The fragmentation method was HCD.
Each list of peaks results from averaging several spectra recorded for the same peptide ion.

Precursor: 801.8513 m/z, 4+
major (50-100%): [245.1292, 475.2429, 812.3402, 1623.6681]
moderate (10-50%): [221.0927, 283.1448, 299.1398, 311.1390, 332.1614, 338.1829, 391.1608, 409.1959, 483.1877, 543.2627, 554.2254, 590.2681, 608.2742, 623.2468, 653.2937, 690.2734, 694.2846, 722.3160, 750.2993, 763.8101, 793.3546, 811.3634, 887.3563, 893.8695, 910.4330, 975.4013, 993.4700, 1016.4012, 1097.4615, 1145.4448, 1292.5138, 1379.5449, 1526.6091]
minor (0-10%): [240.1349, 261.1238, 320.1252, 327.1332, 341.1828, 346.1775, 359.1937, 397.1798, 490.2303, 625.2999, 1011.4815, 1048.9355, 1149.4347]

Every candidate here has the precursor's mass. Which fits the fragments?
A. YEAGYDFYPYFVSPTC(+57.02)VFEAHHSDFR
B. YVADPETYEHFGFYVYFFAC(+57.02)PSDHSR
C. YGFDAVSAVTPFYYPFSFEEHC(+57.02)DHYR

Answer C: YGFDAVSAVTPFYYPFSFEEHC(+57.02)DHYR. Tally of matched b and y ions: 0 for A, 0 for B and 25 for C.

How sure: 99%
Peak identities: 812.3402: y12++, 245.1292: internal-PF, 475.2429: y3+, 1623.6681: y12+, 893.8695: y13++, 887.3563: y6+, 1097.4615: y16++, 811.3634: b8+, 750.2993: y5+, 1379.5449: y10+, 975.4013: y14++, 1016.4012: y7+, 690.2734: y10++, 1145.4448: y8+, 793.3546: b8-H2O+, 299.1398: internal-YY-CO, 763.8101: y11++, 1292.5138: y9+, 483.1877: b4+, 221.0927: b2+, 653.2937: b6+, 722.3160: b7-H2O+, 554.2254: b5+, 608.2742: internal-PFSFE, 338.1829: y2+, 590.2681: y4+, 993.4700: b10-H2O+, 910.4330: b9+, 283.1448: internal-FY-CO, 332.1614: internal-PFS, 311.1390: internal-FY, 391.1608: internal-GFDA, 1526.6091: y11+, 359.1937: internal-SAVT, 1048.9355: y15++, 320.1252: internal-GFD, 346.1775: internal-TPF, 625.2999: a6+, 1011.4815: b10+, 327.1332: internal-YY, 261.1238: internal-YP